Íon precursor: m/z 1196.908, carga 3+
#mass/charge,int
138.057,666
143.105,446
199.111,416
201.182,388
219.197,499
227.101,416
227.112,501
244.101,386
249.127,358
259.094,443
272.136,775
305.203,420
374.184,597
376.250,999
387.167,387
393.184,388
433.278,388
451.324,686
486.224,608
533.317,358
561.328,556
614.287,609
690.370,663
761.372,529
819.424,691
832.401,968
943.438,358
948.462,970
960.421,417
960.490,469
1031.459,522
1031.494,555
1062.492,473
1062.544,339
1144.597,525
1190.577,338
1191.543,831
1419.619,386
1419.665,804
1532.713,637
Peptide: [+304.2054]-AGQEEENEGGNIFSGFTPEFLAQAFQVDD[-18.0106]R (85%)
PTMs: an iTRAQ 8-plex tag on the N-terminus and dehydration on D29 | Elemental formula: C151[13C]7H230N41[15N]O54 | Explained intensity: 60% | Backbone bonds with an ion: 18 of 29 | Observed mass: 3587.702 Da | Order taken from the database: G9-N11, F13-F20, A22-Q23, D29-R30
Labelled peaks: 272.14 y2; 387.17 y3; 486.22 y4; 614.29 y5; 761.37 y6; 832.40 y7; 1031.49 y9; 1144.60 y10; 376.25 b1; 433.28 b2; 561.33 b3; 690.37 b4; 819.42 b5; 948.46 b6; 1062.49 b7; 1191.54 b8; 1419.62 b11; 1532.71 b12; 943.44 y8-NH3; 1190.58 y22-H2O++; 227.10 internal PE; 259.09 internal EE

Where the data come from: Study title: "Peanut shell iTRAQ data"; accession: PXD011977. organism=Arachis hypogaea. Sample details: run type: fraction series; material: shell; extract: high-pH reversed-phase peptide fraction; itraq channels: mixed treatment conditions. The protein sample was treated with trypsin for digestion. Run on TripleTOF 5600.